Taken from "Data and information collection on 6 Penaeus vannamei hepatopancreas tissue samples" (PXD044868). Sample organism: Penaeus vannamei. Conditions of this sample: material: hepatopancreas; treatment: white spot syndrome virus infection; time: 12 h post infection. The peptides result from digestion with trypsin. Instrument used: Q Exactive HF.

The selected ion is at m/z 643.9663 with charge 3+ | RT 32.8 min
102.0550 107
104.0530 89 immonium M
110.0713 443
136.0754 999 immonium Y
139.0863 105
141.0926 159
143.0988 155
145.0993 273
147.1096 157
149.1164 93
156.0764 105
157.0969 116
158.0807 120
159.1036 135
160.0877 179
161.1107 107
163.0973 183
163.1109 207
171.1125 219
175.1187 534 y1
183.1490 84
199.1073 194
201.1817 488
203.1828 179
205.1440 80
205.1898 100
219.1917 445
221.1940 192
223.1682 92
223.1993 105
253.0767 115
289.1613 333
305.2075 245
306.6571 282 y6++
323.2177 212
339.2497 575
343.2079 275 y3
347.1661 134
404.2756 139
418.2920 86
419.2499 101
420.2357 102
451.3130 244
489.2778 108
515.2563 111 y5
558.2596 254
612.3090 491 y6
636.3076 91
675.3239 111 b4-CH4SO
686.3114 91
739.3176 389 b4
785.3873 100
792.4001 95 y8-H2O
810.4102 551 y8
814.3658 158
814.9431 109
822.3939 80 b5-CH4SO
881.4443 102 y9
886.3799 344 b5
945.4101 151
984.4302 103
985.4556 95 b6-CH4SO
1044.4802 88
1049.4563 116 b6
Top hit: [+304.2054]-M[+15.9949]DGDFYAPTPGDAPR, probability 99%
Modified residues: an iTRAQ 8-plex tag on the N-terminus and oxidation on M1
Elemental formula: C77[13C]7H124N21[15N]O28S
Calculated mass: 1928.8881 Da
Error: -5.7 ppm
Share of listed intensity explained: 36%
Bonds covered: 8 of 14
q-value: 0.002